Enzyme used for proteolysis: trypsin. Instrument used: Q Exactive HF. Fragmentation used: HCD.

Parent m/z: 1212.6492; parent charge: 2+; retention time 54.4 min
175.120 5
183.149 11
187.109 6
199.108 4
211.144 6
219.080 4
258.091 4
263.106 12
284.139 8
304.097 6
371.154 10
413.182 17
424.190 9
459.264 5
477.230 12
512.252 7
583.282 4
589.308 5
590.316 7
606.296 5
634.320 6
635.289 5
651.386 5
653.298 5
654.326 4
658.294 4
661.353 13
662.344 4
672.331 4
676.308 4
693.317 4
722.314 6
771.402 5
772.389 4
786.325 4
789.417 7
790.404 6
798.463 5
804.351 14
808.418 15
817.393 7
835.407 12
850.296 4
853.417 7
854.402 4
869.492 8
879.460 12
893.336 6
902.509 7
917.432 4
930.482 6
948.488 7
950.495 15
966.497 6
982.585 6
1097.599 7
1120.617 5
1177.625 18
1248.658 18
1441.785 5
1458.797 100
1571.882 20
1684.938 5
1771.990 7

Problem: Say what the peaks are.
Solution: 183.149 int. LP-CO; 211.144 int. LP; 219.080 int. M(+15.99)A; 424.190 b3; 477.230 y4; 589.308 y12++; 590.316 y5; 635.289 b6-H2O; 653.298 b6; 661.353 y6; 722.314 b7-H2O; 789.417 b8-CH4SO; 790.404 y7-H2O; 808.418 y7; 835.407 b8-H2O; 853.417 b8; 879.460 y8; 948.488 b9-H2O; 950.495 y9; 966.497 b9; 1177.625 y12; 1248.658 y13; 1441.785 y15-NH3; 1458.797 y15; 1571.882 y16; 1771.990 y18

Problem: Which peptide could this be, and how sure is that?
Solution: YLM(+15.99)AGTSLLPIAGGIAAFAIDQSK
Assignment confidence: 99%
Other possibilities: none

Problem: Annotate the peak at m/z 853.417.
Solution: The peak at m/z 853.417 is b8: the first 8 residues (YLMAGTSL), charge 1+.

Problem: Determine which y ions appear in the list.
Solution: y4, y5, y6, y7, y8, y9, y12, y13, y15, y16 and y18.

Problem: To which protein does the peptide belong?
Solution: DUF1772 domain-containing protein (pdam_00003888, A0A3M6U618, Pocillopora damicornis), residues 58 to 81; number of other genes with the same peptide: 1.